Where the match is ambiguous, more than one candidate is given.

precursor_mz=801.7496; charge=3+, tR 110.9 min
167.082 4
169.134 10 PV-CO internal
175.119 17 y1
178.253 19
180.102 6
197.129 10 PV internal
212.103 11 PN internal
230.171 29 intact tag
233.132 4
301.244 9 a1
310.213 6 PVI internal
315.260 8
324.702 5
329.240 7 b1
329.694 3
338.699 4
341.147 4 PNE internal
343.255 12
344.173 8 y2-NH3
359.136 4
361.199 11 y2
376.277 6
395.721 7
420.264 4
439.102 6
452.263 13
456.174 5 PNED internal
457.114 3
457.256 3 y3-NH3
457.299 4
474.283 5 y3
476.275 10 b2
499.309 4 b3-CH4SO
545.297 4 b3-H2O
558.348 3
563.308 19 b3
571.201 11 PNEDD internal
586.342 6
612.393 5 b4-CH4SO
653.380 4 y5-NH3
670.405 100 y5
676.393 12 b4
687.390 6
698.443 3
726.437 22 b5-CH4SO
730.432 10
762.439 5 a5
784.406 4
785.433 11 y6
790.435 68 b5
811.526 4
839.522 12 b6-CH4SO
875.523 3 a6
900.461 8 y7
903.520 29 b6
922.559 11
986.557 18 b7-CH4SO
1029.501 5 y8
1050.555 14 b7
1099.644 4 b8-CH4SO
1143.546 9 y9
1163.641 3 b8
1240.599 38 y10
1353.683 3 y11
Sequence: (tmt)-VM(ox)SLNLM(ox)IPNEDDPVIWR
Reliability: confident
PTMs: a TMT 6/10/11-plex tag on the N-terminus, oxidation on M2 and oxidation on M7; Calculated monoisotopic mass: 2402.2177 Da; Precursor error: +3.9 ppm; Explained intensity: 78%; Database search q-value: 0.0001; Protein match: Iron-sulfur cluster carrier protein (Dhaf_3049, B8G011); Species: Desulfitobacterium hafniense; Residues the ladder does not order: P14-V15

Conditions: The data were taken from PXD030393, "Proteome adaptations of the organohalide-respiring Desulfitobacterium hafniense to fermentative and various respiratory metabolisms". organism=Desulfitobacterium hafniense DCB-2. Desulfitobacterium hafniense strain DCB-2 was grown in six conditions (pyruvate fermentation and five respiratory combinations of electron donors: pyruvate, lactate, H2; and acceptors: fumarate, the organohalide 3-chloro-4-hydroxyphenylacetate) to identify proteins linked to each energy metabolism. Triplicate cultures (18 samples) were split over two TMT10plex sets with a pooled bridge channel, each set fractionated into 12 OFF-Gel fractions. Experimental condition: strain: DCB-2; material: cells; extract: OFF-Gel peptide fraction; fraction: 01. Protein digestion was performed with trypsin. Fragment spectra were generated by HCD and measured on Orbitrap Fusion Lumos.